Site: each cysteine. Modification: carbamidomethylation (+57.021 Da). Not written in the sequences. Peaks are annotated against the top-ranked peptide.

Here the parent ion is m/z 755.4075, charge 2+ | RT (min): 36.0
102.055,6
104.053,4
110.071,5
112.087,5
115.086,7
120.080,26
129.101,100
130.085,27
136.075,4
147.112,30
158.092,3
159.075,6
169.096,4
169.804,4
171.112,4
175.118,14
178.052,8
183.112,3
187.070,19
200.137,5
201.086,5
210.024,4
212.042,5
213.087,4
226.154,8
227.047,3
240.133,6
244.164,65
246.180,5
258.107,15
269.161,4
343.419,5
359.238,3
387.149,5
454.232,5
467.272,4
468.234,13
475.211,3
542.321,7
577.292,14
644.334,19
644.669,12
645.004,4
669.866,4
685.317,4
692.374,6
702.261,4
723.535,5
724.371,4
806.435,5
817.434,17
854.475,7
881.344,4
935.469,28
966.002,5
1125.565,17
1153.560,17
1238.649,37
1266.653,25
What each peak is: 147.112 -> y1 | 244.164 -> y2 | 467.272 -> b5 | 692.374 -> b7 | 806.435 -> b9 | 935.469 -> b10 | 468.234 -> b10²⁺ | 1153.560 -> b12 | 577.292 -> b12²⁺ | 1266.653 -> b13 | 129.101 -> y1-H2O | 130.085 -> y1-NH3 | 226.154 -> y2-H2O | 1238.649 -> y13-H2O | 159.075 -> GE-CO internal | 169.096 -> PA internal | 187.070 -> GE internal | 240.133 -> PAA internal | 102.055 -> imm E | 112.087 -> imm R-NH3 | 120.080 -> imm F
Assignment: RPAAAPQGGEFALPK
Confidence: 99%
Lower-ranked matches: none found
Modifications: none; Molecular formula: C68H108N20O19; Mass error: -6.3 ppm; Intensity explained: 65%; Source protein: DEAD-box RNA helicase (SCO3732, Q9L0X2); Position in protein: 31-45; Species: Streptomyces coelicolor; Observed mass: 1508.800 Da; Order taken from the database: R1-A5, P6-Q7, F11-A12

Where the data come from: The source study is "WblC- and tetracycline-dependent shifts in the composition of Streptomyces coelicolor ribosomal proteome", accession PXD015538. The material is from Streptomyces coelicolor A3(2). Sample details: strain: A3(2); material: 70S ribosome fraction; genotype: wild type; treatment: untreated. Digested with trypsin. MS/MS on Q Exactive, fragmentation by HCD.